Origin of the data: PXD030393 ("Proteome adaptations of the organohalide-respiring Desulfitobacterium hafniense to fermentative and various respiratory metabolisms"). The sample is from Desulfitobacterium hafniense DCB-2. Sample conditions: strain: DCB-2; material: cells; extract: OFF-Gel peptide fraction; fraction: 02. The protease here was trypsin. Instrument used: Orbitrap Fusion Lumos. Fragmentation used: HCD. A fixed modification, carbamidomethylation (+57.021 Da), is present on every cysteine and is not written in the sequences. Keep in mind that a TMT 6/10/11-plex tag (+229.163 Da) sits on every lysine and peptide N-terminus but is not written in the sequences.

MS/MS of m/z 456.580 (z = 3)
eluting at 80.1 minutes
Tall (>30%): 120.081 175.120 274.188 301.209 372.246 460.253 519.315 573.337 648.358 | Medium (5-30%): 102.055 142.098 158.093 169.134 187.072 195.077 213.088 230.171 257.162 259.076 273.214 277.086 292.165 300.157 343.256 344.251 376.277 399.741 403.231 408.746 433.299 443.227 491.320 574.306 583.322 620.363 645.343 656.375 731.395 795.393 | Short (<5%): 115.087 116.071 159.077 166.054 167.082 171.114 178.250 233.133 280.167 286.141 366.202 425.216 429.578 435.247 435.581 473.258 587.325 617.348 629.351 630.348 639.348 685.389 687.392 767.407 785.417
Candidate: AAFEM(+15.99)IGEVR, 99%
PTMs: oxidation on M5
Chemical formula: C57[13C]4H99N14[15N]O18S
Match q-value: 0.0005
From protein: Putative K(+)-stimulated pyrophosphate-energized sodium pump (hppA, B8FXV7)
Observed mass: 1366.718 Da
Order not shown by the fragments: none
Peak annotations:
- 372.246: b2
- 519.315: b3
- 460.253: y4
- 648.358: b4
- 274.188: y2
- 573.337: y5
- 120.081: imm F
- 175.120: y1
- 301.209: b1
- 491.320: a3
- 620.363: a4
- 230.171: whole tag
- 257.162: y2-NH3
- 344.251: a2
- 102.055: imm E
- 656.375: y6-CH4SO
- 187.072: internal GE
- 158.093: y1-NH3
- 795.393: b5
- 277.086: internal EM(+15.99)
- 731.395: b5-CH4SO
- 273.214: a1
- 403.231: y3
- 443.227: y4-NH3
- 259.076: internal EM(+15.99)-H2O
- 300.157: internal IGE
- 435.581: precursor-CH4SO^3 iso1
- 159.077: internal GE-CO
- 630.348: b4-H2O
- 785.417: y7-CH4SO
- 425.216: y7^2
- 435.247: precursor-CH4SO^3
- 171.114: internal IG
- 286.141: internal GEV